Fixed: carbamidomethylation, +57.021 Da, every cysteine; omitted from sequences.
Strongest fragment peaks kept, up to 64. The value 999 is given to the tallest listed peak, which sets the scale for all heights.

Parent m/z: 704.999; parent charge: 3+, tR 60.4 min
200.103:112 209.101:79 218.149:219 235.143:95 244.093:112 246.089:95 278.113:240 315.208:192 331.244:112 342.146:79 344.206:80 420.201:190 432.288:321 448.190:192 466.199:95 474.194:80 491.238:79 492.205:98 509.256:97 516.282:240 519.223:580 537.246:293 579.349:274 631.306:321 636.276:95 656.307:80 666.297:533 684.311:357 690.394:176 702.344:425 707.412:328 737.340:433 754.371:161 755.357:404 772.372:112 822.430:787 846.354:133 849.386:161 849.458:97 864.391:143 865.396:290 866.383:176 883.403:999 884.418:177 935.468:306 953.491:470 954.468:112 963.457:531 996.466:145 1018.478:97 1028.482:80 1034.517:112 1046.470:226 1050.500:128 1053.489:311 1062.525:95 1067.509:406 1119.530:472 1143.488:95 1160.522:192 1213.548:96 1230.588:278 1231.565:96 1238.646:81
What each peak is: y2 +AK = 218.149, y4 +TL = 432.288, y5 +F = 579.349, y6 +Q = 707.412, y7 +D = 822.430, y8 +M = 953.491, y9 +N = 1067.509, y10 +Y = 1230.588, b5 = 466.199, b6 +A = 537.246, b7 +F = 684.311, b8 +A = 755.357, b9 +Q = 883.403, b10 +Y = 1046.470, b11 +N = 1160.522, y6-NH3 = 690.394, y8-H2O = 935.468, y9-NH3 = 1050.500, y10-NH3 = 1213.548, y15-NH3²⁺ = 884.418, b5-H2O = 448.190, b6-H2O = 519.223, b7-H2O = 666.297, b8-H2O = 737.340, b9-H2O = 865.396, b9-NH3 = 866.383, b11-NH3 = 1143.488, a10 = 1018.478, AQ internal = 200.103, DQ internal = 244.093, NM internal = 246.089, YN internal = 278.113
Peptide: EGAAHAFAQYNMDQFTLAK (confidence 99%)
Molecular formula: C94H137N25O29S
Calculated mass: 2111.9735 Da
Backbone bonds with an ion: 12 of 18
Probably mixed in: YVGDRDASVVGFFADGGSPAK, charge 3, m/z 705.67; its peaks: y6 = 516.282, y7 = 631.306, y8 = 702.344, b8 = 864.391, b9 = 963.457, b10 = 1062.525

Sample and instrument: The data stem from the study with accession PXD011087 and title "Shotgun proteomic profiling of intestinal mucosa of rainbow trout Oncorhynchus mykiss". Derived from Oncorhynchus mykiss. Recorded for this sample: material: posterior intestinal mucosa; treatment: Yersinia ruckeri biotype 2 (A7959-11) bath exposure; time: 3 days post exposure; extract: FASP tryptic digest. The proteins were cleaved with trypsin. Which instrument? TripleTOF 5600.